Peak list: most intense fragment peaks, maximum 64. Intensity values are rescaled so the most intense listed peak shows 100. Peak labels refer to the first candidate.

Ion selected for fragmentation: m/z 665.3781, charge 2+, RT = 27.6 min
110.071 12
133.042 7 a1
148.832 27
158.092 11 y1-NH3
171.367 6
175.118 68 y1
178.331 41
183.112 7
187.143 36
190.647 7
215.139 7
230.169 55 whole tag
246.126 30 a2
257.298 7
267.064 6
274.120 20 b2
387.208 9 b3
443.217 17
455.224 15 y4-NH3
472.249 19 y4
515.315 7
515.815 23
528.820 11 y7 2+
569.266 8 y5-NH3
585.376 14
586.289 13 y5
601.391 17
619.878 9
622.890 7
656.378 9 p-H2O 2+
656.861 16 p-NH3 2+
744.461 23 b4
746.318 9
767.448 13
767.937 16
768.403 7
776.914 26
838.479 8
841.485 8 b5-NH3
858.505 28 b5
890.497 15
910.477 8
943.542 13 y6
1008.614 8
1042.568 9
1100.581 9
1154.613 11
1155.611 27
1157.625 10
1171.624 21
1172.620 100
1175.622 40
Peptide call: C(cam)LIK(tmt)NPAER
Match confidence: secure
Chemical formula: C54[13C]4H101N16[15N]O16S
Calculated mass: 1328.7437 Da
Explained intensity: 39%
Bonds covered: 5 of 8
Order taken from the database: C1-L2, P6-E8

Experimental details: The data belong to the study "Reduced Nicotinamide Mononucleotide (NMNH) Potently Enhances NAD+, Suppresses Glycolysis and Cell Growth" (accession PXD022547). The origin of the sample is Homo sapiens. Experimental condition: material: cultured cells. The peptides result from digestion with trypsin. How were the spectra acquired? On Orbitrap Fusion Lumos, using HCD.